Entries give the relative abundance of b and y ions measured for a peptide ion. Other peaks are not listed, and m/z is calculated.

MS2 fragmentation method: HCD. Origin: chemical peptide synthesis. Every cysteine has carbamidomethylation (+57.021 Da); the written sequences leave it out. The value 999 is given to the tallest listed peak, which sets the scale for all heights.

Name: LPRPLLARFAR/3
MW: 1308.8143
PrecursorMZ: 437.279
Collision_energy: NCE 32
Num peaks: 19
175.119 381 y1
211.144 109 b2
246.156 54 y2
289.195 54 b5++
310.685 54 y5++
345.737 18 b6++
367.245 145 b3
393.224 218 y3
423.769 18 y7++
459.306 145 b8++
464.298 73 b4
472.295 999 y8++
532.840 36 b9++
550.346 36 y9++
568.359 91 b10++
577.382 527 b5
598.872 73 y10++
690.466 73 b6
761.503 36 b7

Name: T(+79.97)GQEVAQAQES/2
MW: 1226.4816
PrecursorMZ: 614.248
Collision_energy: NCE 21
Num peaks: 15
106.050 180 y1
235.092 519 y2
363.151 240 y3
367.101 160 b3
434.188 669 y4
496.144 360 b4
562.247 599 y5
595.212 739 b5
633.284 999 y6
666.249 320 b6
732.352 200 y7
794.308 340 b7
861.395 110 y8
865.345 250 b8
993.404 310 b9

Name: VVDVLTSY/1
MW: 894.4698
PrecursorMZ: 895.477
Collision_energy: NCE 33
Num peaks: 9
182.081 30 y1
199.144 150 b2
269.113 120 y2
314.171 999 b3
370.161 30 y3
413.239 320 b4
483.245 20 y4
526.324 60 b5
627.371 20 b6

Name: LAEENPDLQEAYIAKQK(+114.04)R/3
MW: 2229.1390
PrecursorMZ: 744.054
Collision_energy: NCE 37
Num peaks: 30
175.119 180 y1
185.128 629 b2
314.171 190 b3
337.209 30 y4++
372.727 30 y5++
417.257 160 y2
429.269 40 y6++
443.214 60 b4
510.801 50 y7++
545.315 330 y3
546.320 120 y8++
557.257 50 b5
610.841 90 y9++
654.309 150 b6
673.410 400 y4
674.870 100 y10++
731.412 220 y11++
744.448 999 y5
769.336 20 b7
788.926 120 y12++
837.452 370 y13++
857.532 599 y6
894.474 30 y14++
1020.595 649 y7
1091.632 659 y8
1220.675 589 y9
1348.733 360 y10
1461.817 120 y11
1576.844 60 y12
1673.897 60 y13

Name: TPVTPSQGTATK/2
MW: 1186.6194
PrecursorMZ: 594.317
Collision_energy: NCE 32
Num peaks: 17
147.113 136 y1
199.108 818 b2
248.160 114 y2
298.176 999 b3
319.198 68 y3
395.209 136 y8++
399.224 681 b4
420.245 45 y4
445.733 45 y9++
477.267 91 y5
543.793 182 y11++
583.309 23 b6
605.325 45 y6
692.357 136 y7
789.410 704 y8
890.458 431 y9
989.526 159 y10

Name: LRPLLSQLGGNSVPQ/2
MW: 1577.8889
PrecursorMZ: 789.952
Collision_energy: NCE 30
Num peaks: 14
147.076 70 y1
244.129 999 y2
270.192 30 b2
343.198 20 y3
489.808 10 b9++
593.413 30 b5
618.857 70 b12++
668.391 20 b13++
808.504 30 b7
921.588 40 b8
978.609 10 b9
1149.674 10 b11
1236.706 50 b12
1335.774 549 b13

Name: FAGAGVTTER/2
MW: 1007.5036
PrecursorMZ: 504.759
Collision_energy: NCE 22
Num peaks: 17
175.119 20 y1
219.113 539 b2
276.134 220 b3
304.162 10 y2
347.171 190 b4
395.706 70 y8++
404.193 50 b5
405.209 50 y3
431.225 60 y9++
503.261 90 b6
506.257 360 y4
604.309 10 b7
605.325 110 y5
662.347 589 y6
733.384 110 y7
790.405 999 y8
861.442 150 y9

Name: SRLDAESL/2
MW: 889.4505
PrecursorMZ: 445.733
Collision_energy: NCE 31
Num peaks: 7
132.102 579 y1
219.134 569 y2
244.140 60 b2
472.251 490 b4
543.289 480 b5
672.331 999 b6
759.363 410 b7

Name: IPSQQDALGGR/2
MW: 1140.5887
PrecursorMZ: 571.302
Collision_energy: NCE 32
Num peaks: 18
175.119 20 y1
211.144 60 b2
232.140 20 y2
289.162 90 y3
298.176 20 b3
402.246 50 y4
422.717 20 y8++
426.235 10 b4
466.233 20 y9++
473.283 120 y5
514.760 999 y10++
554.293 20 b5
588.310 140 y6
716.369 180 y7
740.357 20 b7
844.427 110 y8
931.459 390 y9
1028.512 130 y10